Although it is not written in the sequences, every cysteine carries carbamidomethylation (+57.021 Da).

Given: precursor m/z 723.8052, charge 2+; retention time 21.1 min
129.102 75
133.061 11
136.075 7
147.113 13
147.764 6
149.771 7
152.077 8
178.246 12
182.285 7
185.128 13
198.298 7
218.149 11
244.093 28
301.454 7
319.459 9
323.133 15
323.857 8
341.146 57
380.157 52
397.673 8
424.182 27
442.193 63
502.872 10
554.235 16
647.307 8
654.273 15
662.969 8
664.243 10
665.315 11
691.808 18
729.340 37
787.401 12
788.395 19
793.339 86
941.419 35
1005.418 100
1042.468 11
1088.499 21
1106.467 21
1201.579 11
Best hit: DN(-nh3)KTPDPSDM(ox)EAK, probability 35% / something unlisted, probability 65%
Fragment annotation:
129.102 → y1-H2O
147.113 → y1
218.149 → y2
323.133 → b3-H2O
341.146 → b3
424.182 → b4-H2O
442.193 → b4
654.273 → b6
691.808 → precursor-CH4SO^2
729.340 → y7-CH4SO
793.339 → y7
941.419 → y9-CH4SO
1005.418 → y9
1042.468 → y10-CH4SO
1106.467 → y10

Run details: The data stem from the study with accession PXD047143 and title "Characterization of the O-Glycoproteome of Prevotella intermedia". Sample origin: Prevotella intermedia ATCC 25611 = DSM 20706. Sample details: strain: ATCC 25611. The digesting enzyme was trypsin. The instrument in this experiment was Orbitrap Fusion Lumos.